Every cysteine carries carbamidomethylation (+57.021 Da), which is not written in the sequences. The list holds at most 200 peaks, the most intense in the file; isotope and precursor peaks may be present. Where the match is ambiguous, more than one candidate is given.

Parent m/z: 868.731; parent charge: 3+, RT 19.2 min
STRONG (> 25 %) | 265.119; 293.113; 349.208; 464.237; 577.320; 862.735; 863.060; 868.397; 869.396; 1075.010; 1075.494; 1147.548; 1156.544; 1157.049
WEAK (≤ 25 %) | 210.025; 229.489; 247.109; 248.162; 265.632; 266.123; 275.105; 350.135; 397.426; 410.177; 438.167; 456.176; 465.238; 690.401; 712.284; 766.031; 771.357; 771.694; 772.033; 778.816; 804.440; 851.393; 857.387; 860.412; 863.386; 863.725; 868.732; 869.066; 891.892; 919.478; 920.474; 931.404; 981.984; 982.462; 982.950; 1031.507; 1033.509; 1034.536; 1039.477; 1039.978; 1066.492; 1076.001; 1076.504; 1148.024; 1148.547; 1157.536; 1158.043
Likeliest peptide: EYYADDKNTNDKNNDNIIDTTK
Assignment confidence: high
Modified residues: none
Chemical formula: C108H166N30O45
Cleavages seen: 14 of 21
Precursor neutral mass: 2603.171 Da
Order not fixed by the main ion series: E1-Y2, D6-K7, N8-K12, T21-K22
What each peak is: 248.16 y2 | 265.12 a2 | 266.12 a2 13C | 275.11 b2-H2O | 293.11 b2 | 349.21 y3 | 350.14 internal YAD | 438.17 b3-H2O | 456.18 b3 | 464.24 y4 | 465.24 y4 13C | 577.32 y5 | 690.40 y6 | 771.36 y20(3+) | 771.69 y20(3+) 13C | 772.03 y20(3+) 13C2 | 804.44 y7 | 851.39 y15-H2O(2+) | 860.41 y15(2+) | 862.74 precursor-H2O(3+) | 868.73 precursor(3+) | 869.07 precursor(3+) 13C | 869.40 precursor(3+) 13C2 | 919.48 y8 | 920.47 y8 13C | 981.98 y17(2+) | 1033.51 y9 | 1039.48 y18(2+) | 1039.98 y18(2+) 13C | 1066.49 y19-NH3(2+) | 1075.01 y19(2+) | 1147.55 y10 | 1148.02 y20-NH3(2+) | 1148.55 y10 13C | 1156.54 y20(2+) | 1157.05 y20(2+) 13C

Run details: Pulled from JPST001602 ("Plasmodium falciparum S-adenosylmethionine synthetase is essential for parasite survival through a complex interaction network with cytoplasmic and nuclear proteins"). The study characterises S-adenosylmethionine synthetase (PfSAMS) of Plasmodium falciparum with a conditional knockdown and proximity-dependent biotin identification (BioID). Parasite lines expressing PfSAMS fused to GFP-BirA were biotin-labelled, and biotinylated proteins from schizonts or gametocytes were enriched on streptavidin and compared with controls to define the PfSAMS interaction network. Experimental condition: organism: Plasmodium falciparum; strain: NF54; extract: streptavidin pull-down of biotinylated proteins; method: nanoLC-MS/MS Orbitrap Exploris 480 DDA positive mode. The enzyme used for digestion was trypsin. These are HCD spectra.